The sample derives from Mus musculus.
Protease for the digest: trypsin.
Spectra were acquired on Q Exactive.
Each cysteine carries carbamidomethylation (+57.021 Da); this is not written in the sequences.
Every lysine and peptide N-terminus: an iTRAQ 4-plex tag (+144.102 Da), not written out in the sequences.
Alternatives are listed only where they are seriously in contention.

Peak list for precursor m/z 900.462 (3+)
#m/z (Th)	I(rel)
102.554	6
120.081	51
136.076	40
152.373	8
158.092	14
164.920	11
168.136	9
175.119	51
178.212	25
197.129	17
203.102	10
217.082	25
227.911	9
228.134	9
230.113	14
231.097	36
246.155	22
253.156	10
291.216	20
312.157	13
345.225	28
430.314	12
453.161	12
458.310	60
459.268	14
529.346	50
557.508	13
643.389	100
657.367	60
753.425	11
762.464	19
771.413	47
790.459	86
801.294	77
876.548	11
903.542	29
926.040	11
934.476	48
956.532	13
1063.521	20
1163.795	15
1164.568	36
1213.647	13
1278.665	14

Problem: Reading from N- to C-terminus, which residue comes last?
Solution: Arginine, symbol R.

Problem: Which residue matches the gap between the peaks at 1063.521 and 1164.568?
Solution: For a gap of 101.047, the match is threonine (T), with residue mass 101.048.

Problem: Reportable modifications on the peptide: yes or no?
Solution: The answer is no.

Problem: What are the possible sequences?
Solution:
1) TVLANFLTESSDITEYNPTQGVR (firm)

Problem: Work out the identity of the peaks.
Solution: 120.081 is imm F, 136.076 is imm Y, 158.092 is y1-NH3, 175.119 is y1, 203.102 is TE-CO internal, 217.082 is ES internal, 230.113 is TQ internal, 231.097 is TE internal, 246.155 is b1, 345.225 is b2, 430.314 is a3, 458.310 is b3, 459.268 is y4, 529.346 is b4, 643.389 is b5, 657.367 is y6, 762.464 is a6, 771.413 is y7, 790.459 is b6, 903.542 is b7, 934.476 is y8, 1063.521 is y9, 1164.568 is y10

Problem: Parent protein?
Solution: Intraflagellar transport protein 22 homolog (Ift22, Q9DAI2), residues 17 to 39.